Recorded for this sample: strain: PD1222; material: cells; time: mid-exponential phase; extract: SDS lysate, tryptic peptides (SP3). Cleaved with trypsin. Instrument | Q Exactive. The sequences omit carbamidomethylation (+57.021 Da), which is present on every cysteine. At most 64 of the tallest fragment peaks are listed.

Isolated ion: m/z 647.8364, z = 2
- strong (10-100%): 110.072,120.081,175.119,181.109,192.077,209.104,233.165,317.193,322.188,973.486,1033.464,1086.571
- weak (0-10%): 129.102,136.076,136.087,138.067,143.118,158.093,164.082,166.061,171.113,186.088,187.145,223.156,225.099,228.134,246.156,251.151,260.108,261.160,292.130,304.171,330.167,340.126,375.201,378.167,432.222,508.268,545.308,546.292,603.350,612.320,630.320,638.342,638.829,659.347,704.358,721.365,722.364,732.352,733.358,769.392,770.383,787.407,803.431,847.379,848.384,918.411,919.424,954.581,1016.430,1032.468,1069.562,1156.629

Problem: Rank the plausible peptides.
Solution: AHIWQNLDAAR [99%]

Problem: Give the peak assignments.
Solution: {"175.12": "y_1+", "246.16": "y_2+", "317.19": "y_3+", "432.22": "y_4+", "545.31": "y_5+", "659.35": "y_6+", "787.41": "y_7+", "973.49": "y_8+", "1086.57": "y_9+", "612.32": "y_10++", "209.10": "b_2+", "322.19": "b_3+", "508.27": "b_4+", "158.09": "y_1-NH3+", "769.39": "y_7-H2O+", "770.38": "y_7-NH3+", "732.35": "b_6-H2O+", "181.11": "a_2+", "638.83": "prec-H2O++", "223.16": "int. HI-CO", "228.13": "int. NL", "251.15": "int. HI", "110.07": "imm(H)"}

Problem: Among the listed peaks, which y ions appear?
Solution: y1, y2, y3, y4, y5, y6, y7, y8, y9 and y10.